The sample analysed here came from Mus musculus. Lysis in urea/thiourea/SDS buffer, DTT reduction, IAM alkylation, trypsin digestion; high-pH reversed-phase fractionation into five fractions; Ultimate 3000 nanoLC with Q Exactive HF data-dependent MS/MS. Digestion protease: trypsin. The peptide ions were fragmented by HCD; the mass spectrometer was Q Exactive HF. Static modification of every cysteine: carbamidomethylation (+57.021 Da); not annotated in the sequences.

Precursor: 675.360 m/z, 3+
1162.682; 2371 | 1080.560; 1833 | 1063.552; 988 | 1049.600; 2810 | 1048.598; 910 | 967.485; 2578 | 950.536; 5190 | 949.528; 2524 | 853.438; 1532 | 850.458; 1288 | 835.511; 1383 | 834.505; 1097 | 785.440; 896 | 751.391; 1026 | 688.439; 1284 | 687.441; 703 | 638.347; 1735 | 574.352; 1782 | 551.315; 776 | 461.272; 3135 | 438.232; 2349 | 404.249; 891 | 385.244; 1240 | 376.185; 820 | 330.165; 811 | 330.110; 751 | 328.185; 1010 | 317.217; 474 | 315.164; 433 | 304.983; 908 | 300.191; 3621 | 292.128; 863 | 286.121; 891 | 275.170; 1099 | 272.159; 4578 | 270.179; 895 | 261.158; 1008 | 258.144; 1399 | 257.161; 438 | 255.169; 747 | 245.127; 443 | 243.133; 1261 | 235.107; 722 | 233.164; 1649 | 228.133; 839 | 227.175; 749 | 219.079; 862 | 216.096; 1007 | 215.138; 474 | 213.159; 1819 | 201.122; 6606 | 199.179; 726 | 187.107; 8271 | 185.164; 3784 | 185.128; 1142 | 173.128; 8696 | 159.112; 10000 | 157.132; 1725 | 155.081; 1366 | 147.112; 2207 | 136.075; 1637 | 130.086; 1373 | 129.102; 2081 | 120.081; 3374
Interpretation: SLAILESMVLNSQSLYQK
ID confidence: 99%
Modifications: none | Chemical formula: C89H150N22O29S | Calculated monoisotopic mass: 2023.0660 Da | Cleavages seen: 11 of 17 | Protein: Engulfment and cell motility protein 2 (Elmo2, Q8BHL5) | Protein positions: 193-210 | Organism: Mus musculus | Measured neutral mass: 2023.058 Da | Order taken from the database: S1-L2, L5-V9, S12-Q13
What each peak is: y1-H2O = 129.102, y1-NH3 = 130.086, imm(Y) = 136.075, y1 = 147.112, a2 = 173.128, b2 = 201.122, y2-H2O = 257.161, y2-NH3 = 258.144, b3 = 272.159, y2 = 275.170, internal LNS = 315.164, internal LES = 330.165, b4 = 385.244, y3 = 438.232, y4 = 551.315, y5 = 638.347, y7 = 853.438, y8 = 967.485, y9 = 1080.560